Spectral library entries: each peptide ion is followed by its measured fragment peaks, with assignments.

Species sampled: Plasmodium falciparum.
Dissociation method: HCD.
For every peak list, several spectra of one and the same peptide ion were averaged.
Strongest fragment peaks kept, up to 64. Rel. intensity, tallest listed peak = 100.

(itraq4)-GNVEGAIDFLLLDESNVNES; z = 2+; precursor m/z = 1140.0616
110.072 5
127.087 8
136.076 7
145.108 6 cleaved tag
172.072 9
181.061 5
183.113 5
185.056 5
186.124 10 internal NV-CO
199.072 10
199.181 6 internal LL-CO
201.124 5 internal VE-CO
202.083 15 internal SN
202.130 4 b1
212.104 6
214.119 13 internal NV
216.098 14 internal NE-CO
217.083 15 y2-H2O
226.083 12 internal NE-H2O
226.119 7
227.176 7 internal LL
228.135 5
229.119 12 internal VE
244.093 28 internal NE
245.078 18 internal DE
263.103 6 internal DF
291.216 16
296.088 5
301.151 8 internal SNV
313.115 13
314.099 11
316.174 33 b2
331.125 10 y3-H2O
332.109 9 y3-NH3
342.203 6 internal LLD
343.163 7 internal NVE
349.135 5 y3
358.161 6 internal LDE
376.188 11 internal IDF
387.248 38 a3
393.217 5
412.185 4
415.243 54 b3
428.142 8
446.152 6 internal DESN
489.272 7 internal IDFL
516.291 7 a4
524.267 7
527.212 5
544.240 4 y5-H2O
544.286 54 b4
545.223 11 y5-NH3
580.809 5
601.308 52 b5
644.351 20 a6
658.305 4
672.346 100 b6
757.435 7 a7
785.430 35 b7
900.457 89 b8
1019.532 10 a9
1047.526 47 b9
1160.610 25 b10
1273.695 7 b11
P(correct): 99%

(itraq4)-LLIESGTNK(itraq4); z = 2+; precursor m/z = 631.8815
110.071 4
145.109 29 cleaved tag
175.118 4
230.197 7 a1
258.193 15 b1
291.215 42 y1
314.703 4
315.205 5
329.231 5
371.277 15 b2
378.245 5
382.238 19
388.230 8 y2-NH3
396.237 4
401.261 5
402.246 16
405.257 16 y2
414.319 5
419.273 5
442.314 9
456.367 15 a3
460.325 4
484.361 25 b3
506.304 15 y3
517.310 8
525.814 7
526.311 9
531.349 6
536.813 4
543.325 5
545.315 4 y4-H2O
552.260 11
561.327 4
563.327 32 y4
570.410 5
582.336 15
582.857 8
585.408 5 a4
588.420 100
590.253 4
594.338 8
609.389 4
612.359 5
612.698 12
613.025 4
613.403 30 b4
615.402 5
618.703 4
622.319 5
622.373 4
622.875 23 precursor-H2O 2+
650.358 78 y5
680.319 7
693.369 6
700.432 5 b5
710.396 6
761.389 19 y6-H2O
779.401 55 y6
839.435 8
892.485 43 y7
970.479 7
1005.567 27 y8
1117.541 5
1118.663 10
P(correct): 99%

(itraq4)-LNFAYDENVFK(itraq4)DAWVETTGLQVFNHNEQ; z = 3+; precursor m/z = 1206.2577
110.072 90 immonium H
127.088 15
136.077 29 immonium Y
145.108 79 cleaved tag
145.114 44
147.078 13 y1
159.093 18 immonium W
175.120 11
200.141 14 internal QV-CO
201.125 11
207.089 11
212.104 13
216.099 18 internal EN-CO
224.115 12 internal NH-CO
226.084 14 internal EN-H2O
228.136 27 internal QV
228.182 19
229.095 14
230.199 19 a1
231.099 11 internal ET
235.084 24
242.152 12 internal LQ
244.094 24 internal EN
252.111 81 internal NH
258.194 31 b1
262.120 17 internal NF
291.217 75
349.129 11
363.144 14 internal HNE-H2O
372.239 58 b2
381.150 13 internal HNE
388.235 12 internal K(itraq4)D
399.182 14 internal FNH
402.251 13
420.259 16
491.313 84 a3
495.196 12 internal NHNE
504.247 13
510.198 17 y4-NH3
519.309 100 b3
527.225 48 y4
534.305 26
590.347 95 b4
607.217 13
624.242 15 y5-NH3
641.267 16 y5
704.412 37
753.412 21 b5
765.361 11
771.312 12 y6-NH3
788.338 13 y6
868.440 37 b6
872.949 43 b12 2+
877.461 18
888.536 11
908.470 37 b13 2+
987.513 12
997.482 16 b7
1001.512 13 b14 2+
1111.526 21 b8
1155.553 13
1210.594 13 b9
1226.590 15
1237.512 12
P(correct): 99%

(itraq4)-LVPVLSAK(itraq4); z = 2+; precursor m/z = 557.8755
136.076 2
145.109 21 cleaved tag
169.134 6 internal VP-CO
197.128 4 internal VP
227.102 2
230.198 4 a1
238.119 1
241.154 1
246.193 2
255.152 2
257.208 1
258.193 8 b1
259.152 3
291.215 25 y1
301.199 1
310.213 1 internal PVL
319.181 2
329.267 2 a2
337.187 2
344.241 3 y2-H2O
357.262 4 b2
362.252 19 y2
372.236 7
373.208 2
388.268 5
404.300 1
431.273 2 y3-H2O
448.284 1
449.284 37 y3
454.314 1 b3
457.325 2
481.301 2
485.321 5
488.283 2
502.313 1
509.295 3
544.358 3 y4-H2O
553.383 4 b4
560.362 1
561.369 1
562.368 36 y4
568.838 2
584.321 2
604.270 1
613.407 1
614.387 2
617.326 2
627.391 1
659.346 2
661.437 11 y5
666.468 2 b5
671.421 1
688.362 2
697.401 5
740.479 5 y6-H2O
743.479 1
745.385 6
756.485 2
757.488 5
758.489 100 y6
857.558 12 y7
908.451 2
970.642 7
P(correct): 99%

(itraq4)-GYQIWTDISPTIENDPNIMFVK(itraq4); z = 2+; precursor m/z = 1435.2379
110.071 7
136.076 4 immonium Y
173.520 30
212.103 11 internal PN
291.215 34 y1
365.194 10 b2
390.283 15 y2
465.258 15 a3
491.251 7
492.254 8
493.253 100 b3
537.353 21 y3
578.344 17 a4
606.337 74 b4
668.391 18 y4
670.303 10 internal PTIEND
764.420 10 a5
792.419 14 b5
875.455 6 b6-H2O
893.466 8 b6
992.573 53 y7
1008.495 46 b7
1121.576 15 b8
1208.603 8 b9
P(correct): 99%

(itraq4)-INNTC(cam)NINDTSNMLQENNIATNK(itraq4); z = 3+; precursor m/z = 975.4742
101.071 10 immonium Q
104.053 11 immonium M
110.072 30
129.103 19
130.087 11
136.076 39
145.109 40 cleaved tag
147.113 15
175.119 13
184.073 17 internal SN-H2O
200.140 21 internal NI-CO
202.083 25 internal SN
212.068 22
212.104 21
216.099 20 internal NT
217.083 14 internal DT
226.083 18 internal EN-H2O
228.135 31 internal NI
228.184 19
229.094 42 internal NN
230.078 28 internal ND
244.094 22 internal EN
258.110 10 internal QE
258.195 11 b1
259.154 13
291.216 100 y1
313.117 10 internal NDT-H2O
326.112 10
331.127 10 internal NDT
342.179 16 internal NIN
343.163 12 internal IND
358.137 10 internal ENN
372.238 12 b2
388.233 13 y2-NH3
404.300 12
405.260 53 y2
459.270 13
487.749 13
506.308 60 y3
559.334 16 y4-H2O
569.319 15 b4-H2O
577.346 97 y4
582.257 9
587.330 43 b4
602.283 13
644.296 11
652.808 14
690.431 23 y5
701.373 24 y11-H2O 2+
804.476 17 y6
810.359 10
814.461 17
818.409 12
818.866 18
918.518 25 y7
1029.549 10 y8-H2O
1030.547 13 y8-H2O isotope
1047.564 24 y8
1088.537 16 b8
1141.582 15
1158.597 16 y9-NH3
1175.624 17 y9
1203.561 14 b9
1235.607 19
P(correct): 99%